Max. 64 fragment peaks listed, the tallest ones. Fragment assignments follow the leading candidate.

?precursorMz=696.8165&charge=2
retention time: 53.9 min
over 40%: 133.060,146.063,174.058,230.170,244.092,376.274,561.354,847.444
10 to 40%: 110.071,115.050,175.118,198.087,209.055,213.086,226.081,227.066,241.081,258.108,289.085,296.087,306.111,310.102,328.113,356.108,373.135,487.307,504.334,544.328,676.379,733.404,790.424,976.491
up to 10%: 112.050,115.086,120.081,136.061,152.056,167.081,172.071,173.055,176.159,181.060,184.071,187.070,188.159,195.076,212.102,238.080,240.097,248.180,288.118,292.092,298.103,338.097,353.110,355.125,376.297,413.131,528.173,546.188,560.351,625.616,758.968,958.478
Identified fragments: 376.27 y1 +K[+229.1629], 504.33 y2 +Q, 561.35 y3 +G, 676.38 y4 +D, 733.40 y5 +G, 790.42 y6 +G, 847.44 y7 +G, 976.49 y8 +E, 174.06 b1 +[+42.0106]-M, 289.09 b2 +D, 546.19 b4 +QE, 487.31 y2-NH3, 544.33 y3-NH3, 958.48 y8-H2O, 528.17 b4-H2O, 146.06 a1, 115.05 GG internal, 172.07 GGG internal, 173.06 GD internal, 187.07 EG internal, 240.10 QE-H2O internal, 244.09 DQ internal, 258.11 QE internal, 355.13 DQE-H2O internal, 373.14 DQE internal, 230.17 cleaved tag
Peptide call: [+42.0106]-MDQEGGGDGQK[+229.1629] (confidence 99%)
Modifications: acetylation on the N-terminus and a TMT 6/10/11-plex tag on K11
Monoisotopic mass: 1391.6190 Da
Precursor mass error: -0.4 ppm
Matched intensity: 63%
Protein match: Histone-lysine N-methyltransferase SETD1A (SETD1A, O15047)
Position in protein: 1-11
Species: Homo sapiens
Neutral mass: 1391.618 Da
Residues the ladder does not order: none

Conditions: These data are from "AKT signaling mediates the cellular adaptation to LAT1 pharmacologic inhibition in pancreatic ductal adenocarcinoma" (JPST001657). The biological source of the sample is Homo sapiens. Sample conditions: strain: MIA PaCa-2; material: cells. Proteolysis was carried out with trypsin. Run on Q Exactive.